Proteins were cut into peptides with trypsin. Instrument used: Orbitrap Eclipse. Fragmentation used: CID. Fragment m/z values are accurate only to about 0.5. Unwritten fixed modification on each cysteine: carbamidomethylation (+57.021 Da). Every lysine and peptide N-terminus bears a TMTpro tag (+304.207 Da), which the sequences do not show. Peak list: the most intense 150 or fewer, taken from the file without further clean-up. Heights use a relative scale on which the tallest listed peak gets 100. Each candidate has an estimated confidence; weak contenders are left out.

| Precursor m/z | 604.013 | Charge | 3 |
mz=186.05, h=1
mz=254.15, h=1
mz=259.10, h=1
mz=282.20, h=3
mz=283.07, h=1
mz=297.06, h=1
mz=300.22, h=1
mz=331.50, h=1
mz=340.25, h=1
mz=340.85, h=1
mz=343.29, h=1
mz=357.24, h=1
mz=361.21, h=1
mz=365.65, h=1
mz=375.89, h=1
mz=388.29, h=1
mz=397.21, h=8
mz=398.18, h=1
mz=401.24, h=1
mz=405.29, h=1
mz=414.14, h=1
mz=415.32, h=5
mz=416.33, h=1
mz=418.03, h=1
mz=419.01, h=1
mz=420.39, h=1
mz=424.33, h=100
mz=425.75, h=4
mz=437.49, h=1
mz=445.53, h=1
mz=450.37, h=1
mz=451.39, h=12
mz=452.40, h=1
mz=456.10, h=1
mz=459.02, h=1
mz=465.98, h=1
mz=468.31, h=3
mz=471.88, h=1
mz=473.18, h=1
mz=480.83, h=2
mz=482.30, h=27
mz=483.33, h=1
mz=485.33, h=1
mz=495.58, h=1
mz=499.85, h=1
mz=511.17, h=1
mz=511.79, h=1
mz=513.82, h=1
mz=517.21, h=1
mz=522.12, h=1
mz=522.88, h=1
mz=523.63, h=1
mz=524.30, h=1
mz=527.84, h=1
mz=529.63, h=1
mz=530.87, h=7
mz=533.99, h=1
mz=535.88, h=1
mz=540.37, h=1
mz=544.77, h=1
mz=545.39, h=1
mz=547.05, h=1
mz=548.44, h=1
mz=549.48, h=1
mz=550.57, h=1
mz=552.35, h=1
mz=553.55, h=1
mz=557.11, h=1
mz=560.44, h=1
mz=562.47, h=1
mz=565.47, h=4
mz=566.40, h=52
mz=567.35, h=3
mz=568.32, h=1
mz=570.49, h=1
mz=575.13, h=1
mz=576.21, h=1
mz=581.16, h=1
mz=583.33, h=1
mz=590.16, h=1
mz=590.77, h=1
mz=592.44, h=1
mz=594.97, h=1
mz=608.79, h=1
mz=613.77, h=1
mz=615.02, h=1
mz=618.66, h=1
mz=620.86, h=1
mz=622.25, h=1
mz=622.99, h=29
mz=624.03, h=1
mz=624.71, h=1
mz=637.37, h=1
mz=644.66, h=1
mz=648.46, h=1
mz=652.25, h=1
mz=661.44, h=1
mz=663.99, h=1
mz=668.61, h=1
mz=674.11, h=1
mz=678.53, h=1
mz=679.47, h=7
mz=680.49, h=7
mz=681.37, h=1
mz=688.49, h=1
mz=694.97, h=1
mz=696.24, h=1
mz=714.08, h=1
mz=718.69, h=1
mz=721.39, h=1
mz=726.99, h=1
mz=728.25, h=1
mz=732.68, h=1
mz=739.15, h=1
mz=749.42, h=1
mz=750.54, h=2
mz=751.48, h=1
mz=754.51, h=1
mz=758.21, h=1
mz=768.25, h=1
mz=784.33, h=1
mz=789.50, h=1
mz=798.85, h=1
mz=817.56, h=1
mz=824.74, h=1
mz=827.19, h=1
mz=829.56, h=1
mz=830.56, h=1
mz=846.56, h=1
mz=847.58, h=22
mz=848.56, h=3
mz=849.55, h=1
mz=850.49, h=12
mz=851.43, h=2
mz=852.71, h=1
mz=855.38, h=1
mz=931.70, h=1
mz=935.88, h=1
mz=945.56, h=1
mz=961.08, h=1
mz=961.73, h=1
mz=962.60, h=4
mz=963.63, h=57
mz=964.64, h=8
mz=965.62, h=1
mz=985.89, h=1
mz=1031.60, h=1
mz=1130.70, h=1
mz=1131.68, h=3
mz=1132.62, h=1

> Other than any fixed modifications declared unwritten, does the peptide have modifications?
Negative.

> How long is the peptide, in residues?
It contains 10 residues.

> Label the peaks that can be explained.
y1 +K (451.39); y2 +D (566.40); y3 +L (679.47); y5 +PA (847.58); y5++ (424.33); b4 (850.49); b4++ (425.75); b5 +I (963.63); b5++ (482.30); b6++ +P (530.87); b7 +A (1131.68); b8++ +L (622.99); y5-H2O++ (415.32); y1 iso1 (452.40); y2 iso1 (567.35); y5 iso1 (848.56); b4 iso1 (851.43); b5 iso1 (964.64); b7 iso1 (1132.62)

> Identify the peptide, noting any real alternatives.
TWEEIPALDK
Estimated confidence: 99%

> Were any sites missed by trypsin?
There are none.

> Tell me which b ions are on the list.
b4, b5, b6, b7 and b8.